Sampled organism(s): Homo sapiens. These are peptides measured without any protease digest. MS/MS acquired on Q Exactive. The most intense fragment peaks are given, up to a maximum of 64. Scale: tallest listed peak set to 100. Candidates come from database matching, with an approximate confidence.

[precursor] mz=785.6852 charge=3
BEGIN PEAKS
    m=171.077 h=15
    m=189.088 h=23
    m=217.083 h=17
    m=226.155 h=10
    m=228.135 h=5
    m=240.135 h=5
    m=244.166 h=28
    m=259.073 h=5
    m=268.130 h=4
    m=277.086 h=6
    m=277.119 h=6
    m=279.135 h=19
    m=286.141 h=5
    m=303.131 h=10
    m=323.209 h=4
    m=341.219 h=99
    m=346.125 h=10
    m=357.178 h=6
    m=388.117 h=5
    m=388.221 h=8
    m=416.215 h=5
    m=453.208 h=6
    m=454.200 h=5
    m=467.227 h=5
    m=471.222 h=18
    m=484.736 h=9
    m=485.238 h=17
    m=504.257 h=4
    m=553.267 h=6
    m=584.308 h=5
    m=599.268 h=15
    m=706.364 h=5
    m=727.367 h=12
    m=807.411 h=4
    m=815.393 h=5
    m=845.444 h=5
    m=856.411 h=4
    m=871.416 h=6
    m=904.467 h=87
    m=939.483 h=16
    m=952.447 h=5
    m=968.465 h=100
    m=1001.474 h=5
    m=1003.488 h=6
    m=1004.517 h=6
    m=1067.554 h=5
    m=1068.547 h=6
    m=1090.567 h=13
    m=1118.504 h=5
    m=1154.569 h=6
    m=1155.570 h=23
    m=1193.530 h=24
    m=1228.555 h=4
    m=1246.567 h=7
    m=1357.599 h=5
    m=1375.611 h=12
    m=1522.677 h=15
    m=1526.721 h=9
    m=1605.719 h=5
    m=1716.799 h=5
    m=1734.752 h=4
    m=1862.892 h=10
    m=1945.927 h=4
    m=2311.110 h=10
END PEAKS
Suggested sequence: SEEM(+15.99)FEQDFEKPKEEDPPK, 90%
Modified residues: oxidation on M4 | Elemental formula: C102H151N23O39S | Cleavages seen: 6 of 18 | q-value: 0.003 | Order not shown by the fragments: S1-E2, F5-K11, P12-D16, P18-K19
Marked peaks:
244.17 y2 +PK
341.22 y3 +P
939.48 y8
1862.89 y15
217.08 b2 +SE
346.13 b3 +E
226.16 y2-H2O
323.21 y3-H2O
1945.93 y16-CH4SO
189.09 a2
599.27 internal PKEED